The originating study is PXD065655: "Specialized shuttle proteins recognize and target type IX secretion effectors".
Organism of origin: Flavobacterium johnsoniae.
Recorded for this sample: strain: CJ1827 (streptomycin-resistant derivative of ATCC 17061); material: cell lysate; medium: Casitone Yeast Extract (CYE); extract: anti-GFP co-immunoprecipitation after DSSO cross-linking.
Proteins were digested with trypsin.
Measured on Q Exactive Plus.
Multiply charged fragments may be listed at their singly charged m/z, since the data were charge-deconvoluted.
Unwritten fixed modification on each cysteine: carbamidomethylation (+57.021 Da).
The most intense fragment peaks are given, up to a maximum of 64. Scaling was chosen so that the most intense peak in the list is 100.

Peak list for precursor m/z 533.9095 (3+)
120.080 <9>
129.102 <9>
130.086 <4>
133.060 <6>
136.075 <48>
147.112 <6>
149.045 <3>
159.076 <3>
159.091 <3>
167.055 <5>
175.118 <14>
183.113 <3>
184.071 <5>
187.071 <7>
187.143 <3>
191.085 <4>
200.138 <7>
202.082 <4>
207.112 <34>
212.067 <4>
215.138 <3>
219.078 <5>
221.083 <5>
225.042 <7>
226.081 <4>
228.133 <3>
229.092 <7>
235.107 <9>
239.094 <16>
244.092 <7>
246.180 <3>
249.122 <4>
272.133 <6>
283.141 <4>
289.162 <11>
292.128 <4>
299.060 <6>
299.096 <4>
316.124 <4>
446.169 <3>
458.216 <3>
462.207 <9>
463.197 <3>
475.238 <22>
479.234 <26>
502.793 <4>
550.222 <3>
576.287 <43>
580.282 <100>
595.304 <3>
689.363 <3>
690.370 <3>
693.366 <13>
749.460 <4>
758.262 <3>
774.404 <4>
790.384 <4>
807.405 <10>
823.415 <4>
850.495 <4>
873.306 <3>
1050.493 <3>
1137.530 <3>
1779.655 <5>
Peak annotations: y4 (580.282) | Imm-Y (136.075) | a2 (207.112) | y3 (479.234) | y1 (175.118) | y5 (693.366) | y2 (289.162) | y6 (807.405) | b2 (235.107) | y3-NH3 (462.207) | int(NN) (229.092) | int(GE) (187.071) | int(NI-CO) (200.138) | int(EN) (244.092) | y2-NH3 (272.133) | int(NS-H2O) (184.071) | int(NS) (202.082) | int(NNS) (316.124) | int(EN-H2O) (226.081) | y6-NH3 (790.384) | int(TW(kyn)) (292.128) | b4-NH3 (446.169) | b5 (550.222) | int(GE-CO) (159.076) | y9 (1050.493) | Imm-W (159.091) | y10 (1137.530) | int(IT-CO) (187.143) | int(NI) (228.133) | int(IT) (215.138)
Assignment: AYNNSGGENITW(kyn)NR
Probability: 90%
PTMs: oxidation to kynurenine on W12
Formula: C66H98N22O25
Precursor mass error: -0.4 ppm
Matched intensity: 62%
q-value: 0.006
Protein match: SusC-like TonB-dependent receptor (Fjoh_0403, A5FMY7)
Residues: 458-471